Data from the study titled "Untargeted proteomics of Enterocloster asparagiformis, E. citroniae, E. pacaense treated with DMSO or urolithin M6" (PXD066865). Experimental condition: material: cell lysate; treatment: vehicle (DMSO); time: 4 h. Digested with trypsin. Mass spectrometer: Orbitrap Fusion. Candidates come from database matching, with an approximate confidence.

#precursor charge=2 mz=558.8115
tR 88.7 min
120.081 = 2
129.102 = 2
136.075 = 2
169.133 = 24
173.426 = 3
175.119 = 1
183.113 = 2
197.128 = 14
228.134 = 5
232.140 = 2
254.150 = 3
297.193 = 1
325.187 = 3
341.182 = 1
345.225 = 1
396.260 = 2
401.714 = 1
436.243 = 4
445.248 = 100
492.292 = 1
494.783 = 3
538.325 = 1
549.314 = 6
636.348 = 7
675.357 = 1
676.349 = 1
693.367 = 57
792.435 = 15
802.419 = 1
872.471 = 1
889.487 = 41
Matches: {"AGVPVGSGFLGR": 0.99}
Elemental formula: C50H81N15O14; Theoretical neutral mass: 1115.6087 Da; Precursor mass error: -0.3 ppm; Bonds covered: 10 of 11
Fragment assignments: 175.119 = y1; 232.140 = y2; 345.225 = y3; 492.292 = y4; 549.314 = y5; 636.348 = y6; 693.367 = y7; 792.435 = y8; 889.487 = y9; 445.248 = y9^2+; 494.783 = y10^2+; 228.134 = b3; 325.187 = b4; 675.357 = y7-H2O; 436.243 = y9-H2O^2+; 297.193 = a4; 169.133 = internal VP-CO; 197.128 = internal VP; 254.150 = internal GVP; 341.182 = internal PVGS; 120.081 = Imm-F